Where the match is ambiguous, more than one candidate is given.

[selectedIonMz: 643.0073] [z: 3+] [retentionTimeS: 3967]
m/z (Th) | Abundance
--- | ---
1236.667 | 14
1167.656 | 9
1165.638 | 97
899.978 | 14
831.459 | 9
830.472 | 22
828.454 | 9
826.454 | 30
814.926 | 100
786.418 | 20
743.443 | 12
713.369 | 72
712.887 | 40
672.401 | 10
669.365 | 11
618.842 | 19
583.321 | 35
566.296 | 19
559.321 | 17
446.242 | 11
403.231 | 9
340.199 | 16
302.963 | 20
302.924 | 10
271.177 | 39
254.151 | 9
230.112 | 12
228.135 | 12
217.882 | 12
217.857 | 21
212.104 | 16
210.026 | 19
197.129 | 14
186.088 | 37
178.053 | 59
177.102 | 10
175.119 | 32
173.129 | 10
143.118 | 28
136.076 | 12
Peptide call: GAGLGFSTAPNKIFYIDR
P(correct): 99%
Other possibilities: n/a
Mods: none; Chemical formula: C89H135N23O25; Error: +0.1 ppm; Share of listed intensity explained: 62%; Cleavages seen: 13 of 17; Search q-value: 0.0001; Order taken from the database: G1-A2, P10-K12, I16-D17
Matched peaks: y1 (175.119) | y3 (403.231) | y4 (566.296) | y5 (713.369) | y6 (826.454) | y9 (1165.638) | y9++ (583.321) | y10 (1236.667) | y10++ (618.842) | y11++ (669.365) | y12++ (712.887) | y13++ (786.418) | y14++ (814.926) | y16++ (899.978) | b3 (186.088) | internal-PN (212.104) | internal-GLG (228.135) | internal-PNK (340.199) | imm. Y (136.076)

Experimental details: Material from Homo sapiens was analysed. Proteins were cut into peptides with trypsin. Recorded with HCD fragmentation (instrument: Q Exactive HF).